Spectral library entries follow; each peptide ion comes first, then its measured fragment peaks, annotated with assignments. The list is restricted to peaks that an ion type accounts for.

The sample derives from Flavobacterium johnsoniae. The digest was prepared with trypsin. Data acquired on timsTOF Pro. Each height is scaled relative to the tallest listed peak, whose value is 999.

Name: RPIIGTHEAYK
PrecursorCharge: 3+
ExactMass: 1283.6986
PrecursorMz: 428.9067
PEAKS
[310.178,455] y(2)
[367.246,461] b(3)
[379.230,140] b(7)-H2O++
[439.193,134] THEA internal
[443.755,199] b(8)-H2O++
[479.759,282] b(9)-NH3++
[480.324,181] b(4)
[488.271,467] b(9)++
[492.249,119] y(4)-H2O
[510.258,559] y(4)
[537.348,259] b(5)
[620.385,910] b(6)-H2O
[638.398,865] b(6)
[647.312,244] y(5)
[748.374,122] y(6)
[775.457,693] b(7)
[805.375,80] y(7)
[900.442,149] y(8)-H2O
[904.502,999] b(8)
[1111.578,155] y(10)-NH3
Assignment confidence: 0.99

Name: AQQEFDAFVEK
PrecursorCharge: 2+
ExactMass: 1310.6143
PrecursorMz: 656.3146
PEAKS
[318.177,123] AFV internal
[505.259,168] y(4)-NH3
[522.288,237] y(4)
[556.760,170] y(9)++
[611.790,121] y(10)-H2O++
[612.283,119] y(10)-NH3++
[620.796,181] y(10)++
[647.799,293] prec-NH3++
[702.279,87] b(6)-NH3
[708.348,235] y(6)
[719.301,121] b(6)
[855.432,87] y(7)
[984.455,224] y(8)
[1094.510,829] y(9)-H2O
[1112.531,999] y(9)
[1223.548,85] y(10)-NH3
Assignment confidence: 0.99